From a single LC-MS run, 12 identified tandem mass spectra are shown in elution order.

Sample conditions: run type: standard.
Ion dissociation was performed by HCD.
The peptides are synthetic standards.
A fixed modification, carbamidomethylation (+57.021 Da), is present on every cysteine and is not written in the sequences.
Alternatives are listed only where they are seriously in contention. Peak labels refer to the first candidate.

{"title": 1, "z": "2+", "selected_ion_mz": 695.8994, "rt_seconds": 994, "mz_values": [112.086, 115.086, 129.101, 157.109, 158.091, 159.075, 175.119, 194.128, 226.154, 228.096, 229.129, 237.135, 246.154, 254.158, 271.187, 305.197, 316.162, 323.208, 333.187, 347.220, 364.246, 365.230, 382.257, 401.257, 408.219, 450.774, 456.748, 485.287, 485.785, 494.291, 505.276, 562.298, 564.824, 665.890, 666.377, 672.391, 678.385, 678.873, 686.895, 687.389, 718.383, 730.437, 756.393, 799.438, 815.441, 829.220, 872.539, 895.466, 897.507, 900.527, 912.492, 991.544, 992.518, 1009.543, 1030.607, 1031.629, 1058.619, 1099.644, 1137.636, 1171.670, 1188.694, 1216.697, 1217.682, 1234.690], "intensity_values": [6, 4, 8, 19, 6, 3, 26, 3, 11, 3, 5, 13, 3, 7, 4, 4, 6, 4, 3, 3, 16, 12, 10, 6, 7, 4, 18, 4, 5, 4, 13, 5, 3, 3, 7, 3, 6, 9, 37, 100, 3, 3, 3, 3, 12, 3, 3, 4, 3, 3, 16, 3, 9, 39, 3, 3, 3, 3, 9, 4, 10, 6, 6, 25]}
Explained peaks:
175.12 → y1 +R
246.15 → y2 +A
333.19 → y3 +S
562.30 → y6 +ASA
718.38 → y8 +GV
815.44 → y9 +P
408.22 → y9^2
912.49 → y10 +P
456.75 → y10^2
1009.54 → y11 +P
505.28 → y11^2
1137.64 → y12 +K
1234.69 → y13 +P
254.16 → b2 +RP
382.26 → b3 +K
730.44 → b7
450.77 → b9^2 +VA
494.29 → b10^2 +S
1058.62 → b11 +A
1216.70 → b13 +SA
157.11 → y1-H2O
158.09 → y1-NH3
229.13 → y2-NH3
316.16 → y3-NH3
895.47 → y10-NH3
991.54 → y11-H2O
992.52 → y11-NH3
237.14 → b2-NH3
364.25 → b3-H2O
365.23 → b3-NH3
485.29 → b10-H2O^2
485.79 → b10-NH3^2
686.90 → precursor-H2O^2
687.39 → precursor-NH3^2
159.08 → internal-AS
226.15 → internal-PK
323.21 → internal-PKP
112.09 → immonium R-NH3
Likeliest peptide: RPKPPPGVASASAR (0.99)
Mods: none | Theoretical neutral mass: 1389.7841 Da | Cleavages seen: 13 of 13

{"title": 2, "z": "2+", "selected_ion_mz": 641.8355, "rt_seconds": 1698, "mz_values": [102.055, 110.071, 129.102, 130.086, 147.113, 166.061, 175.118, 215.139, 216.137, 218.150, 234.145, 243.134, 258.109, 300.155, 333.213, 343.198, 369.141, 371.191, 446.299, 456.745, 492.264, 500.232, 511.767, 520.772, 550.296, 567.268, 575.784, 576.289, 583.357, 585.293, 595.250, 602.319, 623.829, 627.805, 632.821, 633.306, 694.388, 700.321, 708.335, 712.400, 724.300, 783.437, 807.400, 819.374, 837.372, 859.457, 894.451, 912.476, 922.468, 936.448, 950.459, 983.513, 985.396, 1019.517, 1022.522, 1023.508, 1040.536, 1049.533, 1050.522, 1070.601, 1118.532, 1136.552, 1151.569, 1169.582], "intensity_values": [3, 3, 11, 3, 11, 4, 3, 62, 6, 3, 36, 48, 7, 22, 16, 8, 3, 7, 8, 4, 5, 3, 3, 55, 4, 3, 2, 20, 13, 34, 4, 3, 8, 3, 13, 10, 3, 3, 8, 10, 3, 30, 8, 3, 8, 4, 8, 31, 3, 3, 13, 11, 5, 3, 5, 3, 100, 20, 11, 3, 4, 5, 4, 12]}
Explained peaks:
147.11 → y1 +K
234.15 → y2 +S
333.21 → y3 +V
446.30 → y4 +L
583.36 → y5 +H
712.40 → y6 +E
783.44 → y7 +A
912.48 → y8 +E
456.75 → y8^2
983.51 → y9 +A
492.26 → y9^2
1040.54 → y10 +G
520.77 → y10^2
1169.58 → y11 +E
585.29 → y11^2
243.13 → b2 +LE
300.16 → b3 +G
371.19 → b4 +A
500.23 → b5 +E
700.32 → b7 +AE
837.37 → b8 +H
950.46 → b9 +L
1049.53 → b10 +V
1136.55 → b11 +S
129.10 → y1-H2O
130.09 → y1-NH3
216.14 → y2-H2O
694.39 → y6-H2O
1022.52 → y10-H2O
1023.51 → y10-NH3
511.77 → y10-H2O^2
1151.57 → y11-H2O
576.29 → y11-H2O^2
819.37 → b8-H2O
215.14 → a2
343.20 → a4
922.47 → a9
258.11 → internal-EGA
102.06 → immonium E
110.07 → immonium H
Likeliest peptide: LEGAEAEHLVSK (0.99)
Mods: none | Theoretical neutral mass: 1281.6565 Da | Cleavages seen: 11 of 11

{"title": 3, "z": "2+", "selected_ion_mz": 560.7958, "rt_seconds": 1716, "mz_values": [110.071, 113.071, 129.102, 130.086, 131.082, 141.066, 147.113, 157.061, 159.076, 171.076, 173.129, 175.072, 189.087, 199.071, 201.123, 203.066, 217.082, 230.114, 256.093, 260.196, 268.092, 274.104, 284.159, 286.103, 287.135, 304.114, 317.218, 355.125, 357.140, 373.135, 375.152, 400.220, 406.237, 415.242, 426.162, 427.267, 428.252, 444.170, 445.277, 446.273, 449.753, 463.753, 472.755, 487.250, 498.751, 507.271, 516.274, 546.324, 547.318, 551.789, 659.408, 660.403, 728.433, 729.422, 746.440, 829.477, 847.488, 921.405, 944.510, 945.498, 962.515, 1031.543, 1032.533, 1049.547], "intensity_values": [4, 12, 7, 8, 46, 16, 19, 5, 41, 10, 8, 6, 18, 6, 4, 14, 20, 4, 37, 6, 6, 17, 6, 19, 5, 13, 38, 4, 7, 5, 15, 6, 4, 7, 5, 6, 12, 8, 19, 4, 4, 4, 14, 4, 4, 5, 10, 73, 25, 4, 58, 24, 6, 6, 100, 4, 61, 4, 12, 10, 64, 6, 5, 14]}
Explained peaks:
147.11 → y1 +K
260.20 → y2 +L
317.22 → y3 +G
445.28 → y4 +Q
546.32 → y5 +T
659.41 → y6 +L
746.44 → y7 +S
847.49 → y8 +T
962.52 → y9 +D
1049.55 → y10 +S
159.08 → b2 +AS
274.10 → b3 +D
375.15 → b4 +T
129.10 → y1-H2O
130.09 → y1-NH3
427.27 → y4-H2O
428.25 → y4-NH3
728.43 → y7-H2O
829.48 → y8-H2O
415.24 → y8-H2O^2
944.51 → y9-H2O
472.76 → y9-H2O^2
1031.54 → y10-H2O
516.27 → y10-H2O^2
141.07 → b2-H2O
256.09 → b3-H2O
357.14 → b4-H2O
444.17 → b5-H2O
131.08 → a2
551.79 → precursor-H2O^2
171.08 → internal-TS-H2O
173.13 → internal-SL-CO
175.07 → internal-SD-CO
189.09 → internal-TS
199.07 → internal-DT-H2O
201.12 → internal-SL
203.07 → internal-SD
217.08 → internal-DT
230.11 → internal-TQ
286.10 → internal-SDT-H2O
287.14 → internal-TQG
304.11 → internal-SDT
400.22 → internal-LTQG
Likeliest peptide: ASDTSLTQGLK (0.99)
Mods: none | Theoretical neutral mass: 1119.5772 Da | Cleavages seen: 10 of 10

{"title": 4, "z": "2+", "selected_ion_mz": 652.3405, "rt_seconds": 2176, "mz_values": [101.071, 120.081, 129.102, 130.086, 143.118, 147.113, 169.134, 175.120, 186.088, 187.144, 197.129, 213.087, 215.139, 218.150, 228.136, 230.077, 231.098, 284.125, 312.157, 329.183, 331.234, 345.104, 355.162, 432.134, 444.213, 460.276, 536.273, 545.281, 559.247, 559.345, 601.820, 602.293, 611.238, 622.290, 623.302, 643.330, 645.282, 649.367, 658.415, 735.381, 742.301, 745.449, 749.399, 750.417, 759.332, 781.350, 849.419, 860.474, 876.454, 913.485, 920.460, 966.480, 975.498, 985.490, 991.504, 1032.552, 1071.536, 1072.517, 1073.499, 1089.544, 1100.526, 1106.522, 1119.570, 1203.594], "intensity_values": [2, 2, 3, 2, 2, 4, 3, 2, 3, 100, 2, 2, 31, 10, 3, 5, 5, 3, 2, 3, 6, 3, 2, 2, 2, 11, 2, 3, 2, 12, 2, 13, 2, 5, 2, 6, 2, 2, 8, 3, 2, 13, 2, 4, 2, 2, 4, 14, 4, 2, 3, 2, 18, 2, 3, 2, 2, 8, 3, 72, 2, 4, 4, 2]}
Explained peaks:
147.11 → y1 +K
218.15 → y2 +A
331.23 → y3 +I
460.28 → y4 +E
559.35 → y5 +V
658.42 → y6 +V
745.45 → y7 +S
860.47 → y8 +D
975.50 → y9 +D
1089.54 → y10 +N
545.28 → y10^2
601.82 → y11^2 +L
215.14 → b2 +TL
329.18 → b3 +N
444.21 → b4 +D
129.10 → y1-H2O
130.09 → y1-NH3
1071.54 → y10-H2O
1072.52 → y10-NH3
536.27 → y10-H2O^2
197.13 → b2-H2O
312.16 → b3-NH3
187.14 → a2
643.33 → precursor-H2O^2
228.14 → internal-LN
230.08 → internal-ND
345.10 → internal-NDD
432.13 → internal-NDDS
Likeliest peptide: TLNDDSVVEIAK (0.99)
Mods: none | Theoretical neutral mass: 1302.6667 Da | Cleavages seen: 11 of 11

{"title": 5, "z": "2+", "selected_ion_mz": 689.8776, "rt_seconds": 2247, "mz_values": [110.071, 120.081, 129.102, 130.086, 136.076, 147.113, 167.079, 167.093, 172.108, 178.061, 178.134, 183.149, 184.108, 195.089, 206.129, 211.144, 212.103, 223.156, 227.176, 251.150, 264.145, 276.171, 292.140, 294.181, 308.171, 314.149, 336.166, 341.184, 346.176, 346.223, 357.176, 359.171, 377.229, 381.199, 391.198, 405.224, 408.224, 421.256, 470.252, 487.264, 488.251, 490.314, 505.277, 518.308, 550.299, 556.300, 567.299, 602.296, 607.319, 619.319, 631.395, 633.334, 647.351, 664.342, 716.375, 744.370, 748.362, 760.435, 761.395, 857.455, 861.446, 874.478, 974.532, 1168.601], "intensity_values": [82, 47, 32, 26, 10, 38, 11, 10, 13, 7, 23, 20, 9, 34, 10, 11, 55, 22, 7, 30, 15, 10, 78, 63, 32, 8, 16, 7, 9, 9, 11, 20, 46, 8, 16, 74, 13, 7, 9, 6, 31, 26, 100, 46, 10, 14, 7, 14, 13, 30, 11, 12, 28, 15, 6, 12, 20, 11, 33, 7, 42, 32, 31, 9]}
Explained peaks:
147.11 → y1 +K
294.18 → y2 +F
408.22 → y3 +N
505.28 → y4 +P
619.32 → y5 +N
748.36 → y6 +E
861.45 → y7 +L
974.53 → y8 +L
556.30 → y9^2 +H
1168.60 → y10 +G
633.33 → y11^2 +P
211.14 → b2 +LP
405.22 → b4 +GH
518.31 → b5 +L
631.40 → b6 +L
760.44 → b7 +E
874.48 → b8 +N
129.10 → y1-H2O
130.09 → y1-NH3
276.17 → y2-H2O
391.20 → y3-NH3
487.26 → y4-H2O
488.25 → y4-NH3
602.30 → y5-NH3
857.46 → b8-NH3
183.15 → a2
377.23 → a4
490.31 → a5
167.09 → internal-GH-CO
184.11 → internal-NP-CO
195.09 → internal-GH
212.10 → internal-NP
223.16 → internal-HL-CO
227.18 → internal-LL
251.15 → internal-HL
292.14 → internal-PGH
308.17 → internal-GHL
357.18 → internal-LEN
359.17 → internal-PNF
421.26 → internal-GHLL
647.35 → internal-PGHLLE
110.07 → immonium H
120.08 → immonium F
Likeliest peptide: LPGHLLENPNFK (0.99)
Mods: none | Theoretical neutral mass: 1377.7405 Da | Cleavages seen: 11 of 11

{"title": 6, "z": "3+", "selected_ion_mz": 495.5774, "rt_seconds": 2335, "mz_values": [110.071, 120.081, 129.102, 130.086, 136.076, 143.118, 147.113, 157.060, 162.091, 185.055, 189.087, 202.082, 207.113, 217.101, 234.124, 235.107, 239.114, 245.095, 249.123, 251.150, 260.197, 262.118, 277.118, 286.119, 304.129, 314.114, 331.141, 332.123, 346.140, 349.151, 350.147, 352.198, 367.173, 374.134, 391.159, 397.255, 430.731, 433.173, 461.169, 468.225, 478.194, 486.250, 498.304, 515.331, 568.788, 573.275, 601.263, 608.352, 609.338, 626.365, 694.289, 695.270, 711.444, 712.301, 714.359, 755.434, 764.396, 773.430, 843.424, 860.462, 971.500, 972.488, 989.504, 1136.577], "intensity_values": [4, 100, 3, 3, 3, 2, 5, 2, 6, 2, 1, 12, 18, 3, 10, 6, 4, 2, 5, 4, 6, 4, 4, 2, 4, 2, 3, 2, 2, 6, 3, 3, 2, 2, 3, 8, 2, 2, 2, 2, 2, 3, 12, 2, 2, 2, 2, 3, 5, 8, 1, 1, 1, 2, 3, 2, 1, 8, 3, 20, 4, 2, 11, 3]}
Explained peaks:
147.11 → y1 +K
260.20 → y2 +L
397.26 → y3 +H
498.30 → y4 +T
626.37 → y5 +Q
773.43 → y6 +F
860.46 → y7 +S
430.73 → y7^2
989.50 → y8 +E
1136.58 → y9 +F
568.79 → y9^2
235.11 → b2 +FS
349.15 → b3 +N
129.10 → y1-H2O
130.09 → y1-NH3
608.35 → y5-H2O
609.34 → y5-NH3
971.50 → y8-H2O
486.25 → y8-H2O^2
331.14 → b3-H2O
332.12 → b3-NH3
694.29 → b6-H2O
695.27 → b6-NH3
207.11 → a2
202.08 → internal-SN
234.12 → internal-NF-CO
239.11 → internal-TH
249.12 → internal-FE-CO
251.15 → internal-HL
262.12 → internal-NF
277.12 → internal-FE
352.20 → internal-THL
367.17 → internal-QTH
391.16 → internal-NFE
478.19 → internal-SNFE
110.07 → immonium H
120.08 → immonium F
Likeliest peptide: FSNFESFQTHLK (0.99)
Mods: none | Theoretical neutral mass: 1483.7096 Da | Cleavages seen: 10 of 11

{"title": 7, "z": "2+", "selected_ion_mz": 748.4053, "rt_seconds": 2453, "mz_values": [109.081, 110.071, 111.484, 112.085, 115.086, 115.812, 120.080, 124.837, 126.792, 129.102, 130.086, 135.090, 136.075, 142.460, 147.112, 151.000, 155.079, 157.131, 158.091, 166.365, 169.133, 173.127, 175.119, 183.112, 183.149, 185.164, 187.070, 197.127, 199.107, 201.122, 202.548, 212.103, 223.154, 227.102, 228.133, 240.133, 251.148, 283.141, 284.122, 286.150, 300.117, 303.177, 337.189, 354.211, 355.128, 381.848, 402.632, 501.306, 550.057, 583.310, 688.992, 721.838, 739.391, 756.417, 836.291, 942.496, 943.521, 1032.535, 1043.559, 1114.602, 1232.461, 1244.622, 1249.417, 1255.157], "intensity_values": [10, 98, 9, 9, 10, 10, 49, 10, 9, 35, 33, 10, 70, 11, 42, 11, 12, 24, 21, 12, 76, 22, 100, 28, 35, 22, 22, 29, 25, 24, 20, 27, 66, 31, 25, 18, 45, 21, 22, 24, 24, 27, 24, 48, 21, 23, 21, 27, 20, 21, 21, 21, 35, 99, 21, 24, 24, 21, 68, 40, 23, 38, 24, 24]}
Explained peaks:
175.12 → y1 +R
303.18 → y2 +Q
756.42 → y6
1043.56 → y9 +TSV
1114.60 → y10 +A
283.14 → b4
286.15 → y2-NH3
158.09 → a3
739.39 → precursor-H2O^2
212.10 → internal-GGP
112.09 → immonium R-NH3
Likeliest peptide: AGGPVATSVPIGWQR (0.90)
Mods: none | Theoretical neutral mass: 1494.7943 Da | Cleavages seen: 6 of 14

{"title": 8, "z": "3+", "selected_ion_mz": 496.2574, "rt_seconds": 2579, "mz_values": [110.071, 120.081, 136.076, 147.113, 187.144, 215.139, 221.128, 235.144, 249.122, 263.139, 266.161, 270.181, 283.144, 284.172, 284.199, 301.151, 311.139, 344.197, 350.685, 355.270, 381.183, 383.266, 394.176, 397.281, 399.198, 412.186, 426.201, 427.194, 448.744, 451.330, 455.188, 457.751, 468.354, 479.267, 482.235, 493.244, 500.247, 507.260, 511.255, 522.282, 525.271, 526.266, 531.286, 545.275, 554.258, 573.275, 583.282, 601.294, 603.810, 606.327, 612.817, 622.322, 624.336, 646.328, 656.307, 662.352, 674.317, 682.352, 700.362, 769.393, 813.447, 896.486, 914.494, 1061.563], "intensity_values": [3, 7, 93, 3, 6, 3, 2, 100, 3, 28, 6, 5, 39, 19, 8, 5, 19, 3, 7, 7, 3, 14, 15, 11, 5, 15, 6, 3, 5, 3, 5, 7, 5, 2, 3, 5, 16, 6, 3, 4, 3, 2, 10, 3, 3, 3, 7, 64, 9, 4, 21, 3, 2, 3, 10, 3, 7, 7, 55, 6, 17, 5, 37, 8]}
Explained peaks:
147.11 → y1 +K
284.17 → y2 +H
399.20 → y3 +D
500.25 → y4 +T
601.29 → y5 +T
301.15 → y5^2
700.36 → y6 +V
350.69 → y6^2
813.45 → y7 +I
914.49 → y8 +T
457.75 → y8^2
1061.56 → y9 +F
531.29 → y9^2
612.82 → y10^2 +Y
662.35 → y11^2 +V
263.14 → b2 +YV
426.20 → b3 +Y
573.28 → b4 +F
674.32 → b5 +T
266.16 → y2-H2O
482.24 → y4-H2O
583.28 → y5-H2O
682.35 → y6-H2O
896.49 → y8-H2O
448.74 → y8-H2O^2
522.28 → y9-H2O^2
603.81 → y10-H2O^2
656.31 → b5-H2O
769.39 → b6-H2O
235.14 → a2
545.28 → a4
646.33 → a5
187.14 → internal-TI-CO
215.14 → internal-TI
221.13 → internal-FT-CO
249.12 → internal-FT
283.14 → internal-YF-CO
311.14 → internal-YF
394.18 → internal-YFT-H2O
412.19 → internal-YFT
455.19 → internal-TTDH
511.26 → internal-VYFT
525.27 → internal-YFTI
110.07 → immonium H
120.08 → immonium F
136.08 → immonium Y
Likeliest peptide: YVYFTIVTTDHK (0.99)
Mods: none | Theoretical neutral mass: 1485.7504 Da | Cleavages seen: 11 of 11

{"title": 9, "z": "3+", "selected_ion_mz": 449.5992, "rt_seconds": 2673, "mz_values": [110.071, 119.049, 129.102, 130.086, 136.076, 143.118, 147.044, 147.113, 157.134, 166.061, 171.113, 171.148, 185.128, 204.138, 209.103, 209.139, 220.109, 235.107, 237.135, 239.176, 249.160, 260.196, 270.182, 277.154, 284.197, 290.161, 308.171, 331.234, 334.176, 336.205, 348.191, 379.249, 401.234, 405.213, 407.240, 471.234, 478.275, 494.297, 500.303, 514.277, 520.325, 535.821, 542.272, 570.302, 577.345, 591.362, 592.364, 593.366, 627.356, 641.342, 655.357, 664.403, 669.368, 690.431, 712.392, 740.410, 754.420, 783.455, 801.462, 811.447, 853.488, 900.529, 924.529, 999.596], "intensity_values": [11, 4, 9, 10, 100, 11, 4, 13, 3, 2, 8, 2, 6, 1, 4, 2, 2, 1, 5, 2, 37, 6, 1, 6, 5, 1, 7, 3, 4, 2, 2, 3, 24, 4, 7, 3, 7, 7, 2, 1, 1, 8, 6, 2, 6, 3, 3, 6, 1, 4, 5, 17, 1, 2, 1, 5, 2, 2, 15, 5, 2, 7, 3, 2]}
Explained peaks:
147.11 → y1 +K
260.20 → y2 +L
331.23 → y3 +A
494.30 → y4 +Y
593.37 → y5 +V
664.40 → y6 +A
801.46 → y7 +H
401.23 → y7^2
900.53 → y8 +V
999.60 → y9 +V
500.30 → y9^2
535.82 → y10^2 +A
592.36 → y11^2 +L
277.15 → b2 +YL
348.19 → b3 +A
754.42 → b7
853.49 → b8 +V
129.10 → y1-H2O
130.09 → y1-NH3
249.16 → a2
143.12 → internal-AV-CO
157.13 → internal-LA-CO
171.11 → internal-AV
185.13 → internal-LA
209.10 → internal-HA
209.14 → internal-VH-CO
235.11 → internal-YA
237.14 → internal-VH
270.18 → internal-AVV
284.20 → internal-LAV
308.17 → internal-VHA
334.18 → internal-AVY
336.21 → internal-VVH
405.21 → internal-AVYA
407.24 → internal-AVVH
471.23 → internal-HAVY
110.07 → immonium H
136.08 → immonium Y
Likeliest peptide: YLAVVHAVYALK (0.99)
Mods: none | Theoretical neutral mass: 1345.7758 Da | Cleavages seen: 11 of 11

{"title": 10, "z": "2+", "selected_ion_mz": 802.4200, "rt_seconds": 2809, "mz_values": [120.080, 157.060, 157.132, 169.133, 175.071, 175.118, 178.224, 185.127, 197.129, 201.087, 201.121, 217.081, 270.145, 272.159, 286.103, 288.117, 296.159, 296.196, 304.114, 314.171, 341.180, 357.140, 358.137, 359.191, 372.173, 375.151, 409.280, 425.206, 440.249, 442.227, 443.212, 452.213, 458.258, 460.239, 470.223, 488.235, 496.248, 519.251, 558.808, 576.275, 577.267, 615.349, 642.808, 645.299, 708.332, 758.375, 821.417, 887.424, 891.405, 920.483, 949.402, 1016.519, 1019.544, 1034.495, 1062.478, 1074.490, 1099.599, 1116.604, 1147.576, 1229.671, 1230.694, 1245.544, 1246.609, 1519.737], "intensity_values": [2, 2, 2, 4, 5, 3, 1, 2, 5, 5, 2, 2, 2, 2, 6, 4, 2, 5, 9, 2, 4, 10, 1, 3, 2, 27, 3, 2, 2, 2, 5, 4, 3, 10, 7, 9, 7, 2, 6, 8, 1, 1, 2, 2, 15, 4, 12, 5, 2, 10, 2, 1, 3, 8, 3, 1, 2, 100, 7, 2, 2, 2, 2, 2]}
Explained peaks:
175.12 → y1 +R
425.21 → y3 +YS
496.25 → y4 +A
708.33 → y6 +PD
821.42 → y7 +L
920.48 → y8 +V
1019.54 → y9 +V
1116.60 → y10 +P
558.81 → y10^2
1229.67 → y11 +L
615.35 → y11^2
175.07 → b2 +SS
304.11 → b3 +E
375.15 → b4 +A
488.24 → b5 +L
157.06 → b2-H2O
286.10 → b3-H2O
357.14 → b4-H2O
470.22 → b5-H2O
460.24 → a5
157.13 → internal-AL-CO
169.13 → internal-PV-CO
185.13 → internal-AL
197.13 → internal-PV
201.09 → internal-EA
217.08 → internal-SE
288.12 → internal-SEA
296.16 → internal-EAL-H2O
296.20 → internal-PVV
314.17 → internal-EAL
409.28 → internal-LPVV
Likeliest peptide: SSEALPVVLPDAYSR (0.99)
Mods: none | Theoretical neutral mass: 1602.8253 Da | Cleavages seen: 11 of 14

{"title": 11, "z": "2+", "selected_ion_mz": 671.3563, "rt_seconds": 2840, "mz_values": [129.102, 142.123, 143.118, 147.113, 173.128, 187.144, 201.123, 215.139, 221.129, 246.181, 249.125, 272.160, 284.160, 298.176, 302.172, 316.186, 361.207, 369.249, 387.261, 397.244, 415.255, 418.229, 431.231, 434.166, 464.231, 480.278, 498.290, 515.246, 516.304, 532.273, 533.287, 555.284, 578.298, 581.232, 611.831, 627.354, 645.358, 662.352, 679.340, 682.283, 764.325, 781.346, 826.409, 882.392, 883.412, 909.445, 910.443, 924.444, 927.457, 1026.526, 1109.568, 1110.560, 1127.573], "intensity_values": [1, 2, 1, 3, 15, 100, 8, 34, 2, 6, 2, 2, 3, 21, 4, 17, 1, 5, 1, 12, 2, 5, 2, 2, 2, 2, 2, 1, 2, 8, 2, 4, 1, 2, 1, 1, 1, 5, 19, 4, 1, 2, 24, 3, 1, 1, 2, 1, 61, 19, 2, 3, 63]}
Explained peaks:
147.11 → y1 +K
246.18 → y2 +V
361.21 → y3 +D
418.23 → y4 +G
532.27 → y5 +N
679.34 → y6 +F
826.41 → y7 +F
927.46 → y8 +T
464.23 → y8^2
1026.53 → y9 +V
1127.57 → y10 +T
215.14 → b2 +TI
316.19 → b3 +T
415.26 → b4 +V
516.30 → b5 +T
129.10 → y1-H2O
515.25 → y5-NH3
909.45 → y8-H2O
1109.57 → y10-H2O
555.28 → y10-H2O^2
611.83 → y11-H2O^2
298.18 → b3-H2O
397.24 → b4-H2O
498.29 → b5-H2O
645.36 → b6-H2O
187.14 → a2
387.26 → a4
662.35 → precursor-H2O^2
173.13 → internal-TV-CO
201.12 → internal-TV
221.13 → internal-TF-CO
249.13 → internal-TF
284.16 → internal-TVT-H2O
302.17 → internal-TVT
434.17 → internal-FNGD
Likeliest peptide: TITVTFFNGDVK (0.99)
Mods: none | Theoretical neutral mass: 1340.6976 Da | Cleavages seen: 10 of 11

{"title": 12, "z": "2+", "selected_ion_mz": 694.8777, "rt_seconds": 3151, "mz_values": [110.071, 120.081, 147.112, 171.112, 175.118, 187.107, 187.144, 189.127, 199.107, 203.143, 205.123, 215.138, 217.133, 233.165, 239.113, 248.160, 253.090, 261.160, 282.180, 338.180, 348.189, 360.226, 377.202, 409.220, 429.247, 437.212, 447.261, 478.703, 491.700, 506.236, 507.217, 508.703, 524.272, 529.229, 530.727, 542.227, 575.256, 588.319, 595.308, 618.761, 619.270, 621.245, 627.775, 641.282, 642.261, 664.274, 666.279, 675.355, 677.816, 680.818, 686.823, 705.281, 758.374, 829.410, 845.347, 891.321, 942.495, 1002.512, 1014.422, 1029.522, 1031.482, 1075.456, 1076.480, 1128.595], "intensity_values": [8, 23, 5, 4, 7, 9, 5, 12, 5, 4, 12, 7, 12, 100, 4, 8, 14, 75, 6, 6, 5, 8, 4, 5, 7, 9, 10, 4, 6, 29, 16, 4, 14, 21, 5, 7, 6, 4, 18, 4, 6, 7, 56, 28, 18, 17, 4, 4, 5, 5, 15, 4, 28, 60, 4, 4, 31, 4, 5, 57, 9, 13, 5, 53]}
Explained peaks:
147.11 → y1 +K
248.16 → y2 +T
377.20 → y3 +E
524.27 → y4 +F
595.31 → y5 +A
758.37 → y6 +Y
829.41 → y7 +A
942.50 → y8 +L
1029.52 → y9 +S
1128.60 → y10 +V
261.16 → b2 +FI
360.23 → b3 +V
447.26 → b4 +S
429.25 → b4-H2O
233.17 → a2
187.11 → internal-VS
348.19 → internal-LAY
120.08 → immonium F
Likeliest peptide: FIVSLAYAFETK (0.99)
Mods: none | Theoretical neutral mass: 1387.7388 Da | Cleavages seen: 10 of 11